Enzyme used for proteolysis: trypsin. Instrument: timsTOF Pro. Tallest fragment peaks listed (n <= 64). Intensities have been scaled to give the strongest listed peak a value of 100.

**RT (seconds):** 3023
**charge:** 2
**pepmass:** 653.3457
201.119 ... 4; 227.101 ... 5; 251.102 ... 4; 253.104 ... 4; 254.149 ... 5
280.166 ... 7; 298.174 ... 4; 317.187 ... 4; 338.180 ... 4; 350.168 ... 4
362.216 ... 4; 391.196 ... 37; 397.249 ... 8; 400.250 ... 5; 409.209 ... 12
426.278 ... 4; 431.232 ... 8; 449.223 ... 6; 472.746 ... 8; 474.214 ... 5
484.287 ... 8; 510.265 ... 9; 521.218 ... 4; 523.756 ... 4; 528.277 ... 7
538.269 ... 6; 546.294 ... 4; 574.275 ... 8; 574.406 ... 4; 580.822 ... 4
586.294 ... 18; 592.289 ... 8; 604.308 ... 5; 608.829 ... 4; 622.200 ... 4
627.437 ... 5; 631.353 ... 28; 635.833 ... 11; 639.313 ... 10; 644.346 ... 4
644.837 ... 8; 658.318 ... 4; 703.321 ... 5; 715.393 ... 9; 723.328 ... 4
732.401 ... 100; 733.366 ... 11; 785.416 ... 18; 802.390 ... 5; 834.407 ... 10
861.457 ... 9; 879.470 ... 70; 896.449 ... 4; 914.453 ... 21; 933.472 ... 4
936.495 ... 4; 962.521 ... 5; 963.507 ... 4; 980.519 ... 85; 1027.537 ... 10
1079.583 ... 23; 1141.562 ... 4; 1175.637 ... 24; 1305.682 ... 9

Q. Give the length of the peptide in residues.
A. It has 11 residues.

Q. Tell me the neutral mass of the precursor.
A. With 1.00728 as the proton mass, (m/z − 1.00728) × 2 = 1304.677 Da.

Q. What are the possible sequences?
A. {"EPVTFTFSHLK": "confident"}

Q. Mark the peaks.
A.
227.101 → b2
298.174 → a3
338.180 → internal SHL
350.168 → internal TFT
397.249 → y3
409.209 → b4-H2O
431.232 → y7-H2O^2+
484.287 → y4
523.756 → b9^2+
546.294 → internal PVTFT
631.353 → y5
644.346 → parent-H2O^2+
644.837 → parent-NH3^2+
732.401 → y6
861.457 → y7-H2O
879.470 → y7
980.519 → y8
1079.583 → y9
1141.562 → b10-H2O
1305.682 → parent